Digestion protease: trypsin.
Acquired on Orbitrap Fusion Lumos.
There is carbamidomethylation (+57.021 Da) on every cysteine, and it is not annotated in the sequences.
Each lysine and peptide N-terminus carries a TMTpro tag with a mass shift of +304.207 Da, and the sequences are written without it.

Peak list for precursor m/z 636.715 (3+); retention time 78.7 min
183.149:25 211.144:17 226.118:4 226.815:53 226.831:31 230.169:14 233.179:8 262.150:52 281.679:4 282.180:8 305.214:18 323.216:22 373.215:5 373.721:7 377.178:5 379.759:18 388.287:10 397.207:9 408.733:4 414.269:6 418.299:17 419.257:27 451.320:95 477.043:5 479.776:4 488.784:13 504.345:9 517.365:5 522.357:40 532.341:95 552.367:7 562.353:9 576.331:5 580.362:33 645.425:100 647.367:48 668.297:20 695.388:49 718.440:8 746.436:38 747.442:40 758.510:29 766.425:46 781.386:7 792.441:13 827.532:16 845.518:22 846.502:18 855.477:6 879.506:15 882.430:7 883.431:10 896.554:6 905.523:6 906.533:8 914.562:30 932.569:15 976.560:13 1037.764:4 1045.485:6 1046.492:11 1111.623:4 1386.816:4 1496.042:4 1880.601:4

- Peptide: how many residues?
  The peptide is 12 residues long.

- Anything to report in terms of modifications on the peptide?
  No.

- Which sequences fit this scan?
  NLILSSPLADEK - 0.99

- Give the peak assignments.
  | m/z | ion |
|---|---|
| 183.149 | int PL-CO |
| 211.144 | int PL |
| 281.679 | y2-H2O^2 |
| 282.180 | int PLA |
| 305.214 | intact tag |
| 397.207 | int PLAD |
| 419.257 | b1 |
| 451.320 | y1 |
| 479.776 | y6-H2O^2 |
| 488.784 | y6^2 |
| 504.345 | a2 |
| 532.341 | b2 |
| 562.353 | y2-H2O |
| 580.362 | y2 |
| 645.425 | b3 |
| 695.388 | y3 |
| 758.510 | b4 |
| 766.425 | y4 |
| 827.532 | b5-H2O |
| 879.506 | y5 |
| 914.562 | b6-H2O |
| 932.569 | b6 |
| 976.560 | y6 |